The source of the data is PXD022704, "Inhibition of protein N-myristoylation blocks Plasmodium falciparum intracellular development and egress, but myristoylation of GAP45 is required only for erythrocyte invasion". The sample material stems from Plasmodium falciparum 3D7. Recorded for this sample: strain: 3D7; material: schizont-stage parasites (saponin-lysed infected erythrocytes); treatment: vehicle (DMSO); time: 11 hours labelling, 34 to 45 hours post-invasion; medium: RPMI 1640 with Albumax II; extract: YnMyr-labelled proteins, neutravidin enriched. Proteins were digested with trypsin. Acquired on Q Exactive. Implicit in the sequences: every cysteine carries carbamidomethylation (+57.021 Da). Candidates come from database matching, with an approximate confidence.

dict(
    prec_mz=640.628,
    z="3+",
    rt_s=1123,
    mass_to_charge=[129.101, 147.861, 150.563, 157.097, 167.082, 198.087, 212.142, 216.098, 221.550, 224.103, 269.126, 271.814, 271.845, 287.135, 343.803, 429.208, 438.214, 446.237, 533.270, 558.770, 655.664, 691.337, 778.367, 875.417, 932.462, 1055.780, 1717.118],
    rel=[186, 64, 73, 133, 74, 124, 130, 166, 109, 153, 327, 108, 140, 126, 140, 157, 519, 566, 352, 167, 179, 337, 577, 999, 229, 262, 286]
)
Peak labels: y4 446.24; y5 533.27; y7 691.34; y8 778.37; y9 875.42; y9++ 438.21; y12++ 558.77; b3 216.10; b4 287.14; y4-NH3 429.21; b3-H2O 198.09; b4-H2O 269.13
Candidate: GASAQSGTSGPSGPSGTSPSSR, 90%
Molecular formula: C74H122N26O34
Intensity explained: 66%
Order taken from the database: G1-S3, Q5-G10, P11-G13, G16-T17, P19-R22